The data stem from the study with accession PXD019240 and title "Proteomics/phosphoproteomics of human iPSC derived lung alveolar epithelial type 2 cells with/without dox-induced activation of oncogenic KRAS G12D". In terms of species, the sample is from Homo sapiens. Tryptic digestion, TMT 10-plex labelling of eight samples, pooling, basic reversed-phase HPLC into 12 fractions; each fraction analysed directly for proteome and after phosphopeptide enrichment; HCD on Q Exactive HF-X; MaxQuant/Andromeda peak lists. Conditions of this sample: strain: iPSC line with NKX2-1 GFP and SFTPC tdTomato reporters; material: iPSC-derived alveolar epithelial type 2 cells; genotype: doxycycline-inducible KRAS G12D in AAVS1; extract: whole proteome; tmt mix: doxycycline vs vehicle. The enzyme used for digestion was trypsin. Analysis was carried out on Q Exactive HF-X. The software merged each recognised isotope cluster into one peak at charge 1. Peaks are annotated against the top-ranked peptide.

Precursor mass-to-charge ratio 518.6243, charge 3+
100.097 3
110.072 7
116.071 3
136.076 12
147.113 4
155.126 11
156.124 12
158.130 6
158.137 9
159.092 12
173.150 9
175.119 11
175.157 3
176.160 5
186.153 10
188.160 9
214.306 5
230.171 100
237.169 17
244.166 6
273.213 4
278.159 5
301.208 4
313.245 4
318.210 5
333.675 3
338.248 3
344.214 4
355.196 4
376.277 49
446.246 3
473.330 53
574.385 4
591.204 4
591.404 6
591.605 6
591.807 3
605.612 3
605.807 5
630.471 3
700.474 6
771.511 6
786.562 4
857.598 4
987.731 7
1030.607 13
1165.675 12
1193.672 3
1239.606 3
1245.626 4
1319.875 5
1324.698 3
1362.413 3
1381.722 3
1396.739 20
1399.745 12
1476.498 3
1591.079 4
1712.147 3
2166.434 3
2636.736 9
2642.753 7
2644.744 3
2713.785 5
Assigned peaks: 230.17 (whole tag) | 1030.61 (b6+) | 159.09 (imm(W)) | 1165.68 (a7+) | 136.08 (imm(Y)) | 175.12 (y1+) | 344.21 (b1+) | 1193.67 (b7+)
Assignment: [TMT6plex]-NAK[TMT6plex]GSNYWR (good)
Modified residues: a TMT 6/10/11-plex tag on the N-terminus and a TMT 6/10/11-plex tag on K3
Chemical formula: C64[13C]8H110N18[15N]2O18
Intensity explained: 29%
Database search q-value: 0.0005
Protein match: Protein disulfide-isomerase A3 (PDIA3, P30101)
Species: Homo sapiens
Observed mass: 1552.851 Da
Order not fixed by the main ion series: A2-N6